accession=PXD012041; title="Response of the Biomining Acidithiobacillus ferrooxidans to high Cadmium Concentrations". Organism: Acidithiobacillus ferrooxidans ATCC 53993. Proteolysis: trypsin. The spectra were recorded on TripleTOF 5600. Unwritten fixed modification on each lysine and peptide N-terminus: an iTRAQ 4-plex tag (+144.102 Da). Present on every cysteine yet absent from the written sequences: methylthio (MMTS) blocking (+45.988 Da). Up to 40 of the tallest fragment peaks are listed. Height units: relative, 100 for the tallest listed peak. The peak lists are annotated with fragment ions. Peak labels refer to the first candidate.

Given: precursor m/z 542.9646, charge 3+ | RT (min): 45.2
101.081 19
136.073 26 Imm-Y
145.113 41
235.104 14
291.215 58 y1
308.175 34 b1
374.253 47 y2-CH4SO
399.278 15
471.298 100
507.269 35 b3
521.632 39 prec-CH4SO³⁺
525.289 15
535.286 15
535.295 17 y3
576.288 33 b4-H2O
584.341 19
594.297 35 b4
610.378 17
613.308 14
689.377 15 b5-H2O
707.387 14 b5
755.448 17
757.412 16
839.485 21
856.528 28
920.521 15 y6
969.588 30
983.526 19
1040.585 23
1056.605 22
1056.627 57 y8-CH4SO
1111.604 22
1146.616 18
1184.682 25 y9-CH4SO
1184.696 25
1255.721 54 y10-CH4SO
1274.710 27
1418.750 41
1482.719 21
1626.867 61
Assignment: YAQSLTQRPM(ox)K
Confidence: 99%
Runners-up: none
Chemical formula: C65[13C]6H119N19[15N]2O20S; Calculated monoisotopic mass: 1625.8803 Da; Precursor error: -5.1 ppm; Matched intensity: 43%; Backbone bonds with an ion: 6 of 10; Source protein: 5-methyltetrahydropteroyltriglutamate--homocysteine methyltransferase (metE, B5ELU7); Taxon: Acidithiobacillus ferrooxidans; Measured neutral mass: 1625.872 Da; Stretches of unproven order: A2-Q3, T6-R8, P9-M10